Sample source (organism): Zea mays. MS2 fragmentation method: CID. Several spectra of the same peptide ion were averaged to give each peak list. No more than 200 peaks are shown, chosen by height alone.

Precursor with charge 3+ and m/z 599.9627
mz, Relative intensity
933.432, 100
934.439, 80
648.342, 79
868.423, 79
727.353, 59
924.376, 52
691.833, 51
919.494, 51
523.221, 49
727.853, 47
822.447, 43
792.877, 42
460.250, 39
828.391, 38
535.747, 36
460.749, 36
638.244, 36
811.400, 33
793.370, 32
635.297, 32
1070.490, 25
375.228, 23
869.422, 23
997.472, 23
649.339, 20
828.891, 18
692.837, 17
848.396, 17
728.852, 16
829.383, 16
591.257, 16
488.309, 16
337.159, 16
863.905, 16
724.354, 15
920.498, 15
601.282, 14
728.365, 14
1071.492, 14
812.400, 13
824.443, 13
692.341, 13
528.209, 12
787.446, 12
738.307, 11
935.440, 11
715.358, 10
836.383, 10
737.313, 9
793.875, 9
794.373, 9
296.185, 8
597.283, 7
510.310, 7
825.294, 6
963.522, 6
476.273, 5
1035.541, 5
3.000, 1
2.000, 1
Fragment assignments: 337.16 (int. AQH) | 523.22 (y4) | 535.75 (y9++) | 591.26 (y10-NH3++) | 635.30 (y11++) | 638.24 (y5) | 691.83 (y12++) | 692.34 (y12++ M+1) | 692.84 (y12++ M+2) | 727.35 (y13++) | 727.85 (y13++ M+1) | 728.37 (b8) | 737.31 (y6) | 792.88 (y14++) | 793.37 (y14++ M+1) | 793.88 (y14++ M+2) | 794.37 (y14++ M+3) | 828.39 (y15++) | 828.89 (y15++ M+1) | 829.38 (y15++ M+2) | 836.38 (y7) | 848.40 (b9-NH3) | 863.91 (y16++) | 933.43 (y8) | 934.44 (y8 M+1) | 935.44 (y8 M+2) | 1070.49 (y9) | 1071.49 (y9 M+1)
Proposed peptide: AAAMALAQHPVVN[Deamidated]STC[Carbamidomethyl]R (prob. 0.99)
Formula: C74H124N24O24S2
Calculated mass: 1796.8662 Da
Backbone bonds with an ion: 12 of 16
Residues whose order the peaks leave open: A7-Q8, S14-R17